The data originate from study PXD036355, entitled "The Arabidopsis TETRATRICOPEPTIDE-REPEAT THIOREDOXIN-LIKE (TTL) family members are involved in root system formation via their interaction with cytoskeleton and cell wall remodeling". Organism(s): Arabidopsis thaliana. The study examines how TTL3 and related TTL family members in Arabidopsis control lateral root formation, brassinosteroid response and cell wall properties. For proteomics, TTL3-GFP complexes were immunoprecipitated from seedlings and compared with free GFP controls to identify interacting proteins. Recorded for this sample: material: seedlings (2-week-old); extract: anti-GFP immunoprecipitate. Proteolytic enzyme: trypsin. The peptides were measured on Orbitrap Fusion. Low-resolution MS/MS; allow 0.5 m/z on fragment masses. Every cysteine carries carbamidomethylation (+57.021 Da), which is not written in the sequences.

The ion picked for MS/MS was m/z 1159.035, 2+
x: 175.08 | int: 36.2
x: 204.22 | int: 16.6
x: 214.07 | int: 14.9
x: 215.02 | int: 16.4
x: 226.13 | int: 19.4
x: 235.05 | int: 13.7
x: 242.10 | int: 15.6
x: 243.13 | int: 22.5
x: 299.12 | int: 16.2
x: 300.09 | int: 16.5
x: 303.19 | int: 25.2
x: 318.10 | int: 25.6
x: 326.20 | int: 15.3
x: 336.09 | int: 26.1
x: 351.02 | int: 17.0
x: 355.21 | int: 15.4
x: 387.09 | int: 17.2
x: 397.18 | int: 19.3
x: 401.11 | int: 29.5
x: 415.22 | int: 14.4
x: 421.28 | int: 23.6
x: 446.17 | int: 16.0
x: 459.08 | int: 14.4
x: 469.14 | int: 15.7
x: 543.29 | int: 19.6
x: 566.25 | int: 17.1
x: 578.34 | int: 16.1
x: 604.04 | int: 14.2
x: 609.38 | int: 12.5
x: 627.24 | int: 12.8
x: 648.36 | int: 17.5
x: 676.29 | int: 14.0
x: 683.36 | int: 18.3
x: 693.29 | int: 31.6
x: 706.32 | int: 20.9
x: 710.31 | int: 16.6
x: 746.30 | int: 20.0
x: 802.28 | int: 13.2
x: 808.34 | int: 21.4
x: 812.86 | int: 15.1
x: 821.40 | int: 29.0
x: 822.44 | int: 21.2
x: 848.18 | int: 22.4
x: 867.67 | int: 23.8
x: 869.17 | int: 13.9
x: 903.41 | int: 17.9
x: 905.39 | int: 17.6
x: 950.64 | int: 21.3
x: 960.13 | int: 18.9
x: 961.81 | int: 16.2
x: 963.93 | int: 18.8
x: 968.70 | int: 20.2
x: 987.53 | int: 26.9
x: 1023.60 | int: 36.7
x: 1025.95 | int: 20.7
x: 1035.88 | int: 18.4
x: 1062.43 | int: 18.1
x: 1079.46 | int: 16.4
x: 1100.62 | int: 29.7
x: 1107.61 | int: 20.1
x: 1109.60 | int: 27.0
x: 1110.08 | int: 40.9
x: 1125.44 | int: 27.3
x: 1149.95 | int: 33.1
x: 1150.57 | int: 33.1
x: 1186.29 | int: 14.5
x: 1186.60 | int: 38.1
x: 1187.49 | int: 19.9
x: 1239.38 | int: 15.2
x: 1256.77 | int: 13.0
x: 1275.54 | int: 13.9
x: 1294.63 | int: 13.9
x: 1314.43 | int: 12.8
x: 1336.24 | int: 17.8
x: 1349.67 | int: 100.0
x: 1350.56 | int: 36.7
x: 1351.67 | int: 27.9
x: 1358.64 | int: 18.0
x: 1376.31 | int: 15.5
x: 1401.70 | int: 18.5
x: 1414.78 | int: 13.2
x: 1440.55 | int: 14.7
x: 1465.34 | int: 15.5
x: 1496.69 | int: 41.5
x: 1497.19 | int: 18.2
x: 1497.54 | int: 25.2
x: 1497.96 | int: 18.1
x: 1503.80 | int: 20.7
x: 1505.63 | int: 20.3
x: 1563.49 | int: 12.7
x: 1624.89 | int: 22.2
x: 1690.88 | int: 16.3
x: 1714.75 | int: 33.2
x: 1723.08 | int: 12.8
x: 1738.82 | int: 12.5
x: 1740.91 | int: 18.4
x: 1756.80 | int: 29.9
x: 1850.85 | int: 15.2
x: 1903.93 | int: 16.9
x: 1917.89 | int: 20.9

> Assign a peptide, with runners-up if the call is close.
FSTLEDKFYYSDDFLVGDR
Certainty: very strong

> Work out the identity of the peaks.
175.08,y1
235.05,b2
318.10,b3-18
336.09,b3
421.28,a4
446.17,y4
578.34,b5
693.29,b6
706.32,y6
812.86,y13^2
821.40,y7 or b7
1023.60,y9
1149.95,precursor-18^2
1186.60,y10
1187.49,y10 iso1
1294.63,b10
1349.67,y11
1350.56,y11 iso1
1496.69,y12
1624.89,y13
1850.85,y15-18

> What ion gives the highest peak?
The ion y11 gives the peak at m/z 1349.67; it corresponds to the last 11 residues (YYSDDFLVGDR), charge 1+.

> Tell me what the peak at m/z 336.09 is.
m/z 336.09 corresponds to b3, i.e. the first 3 residues (FST), charge 1+.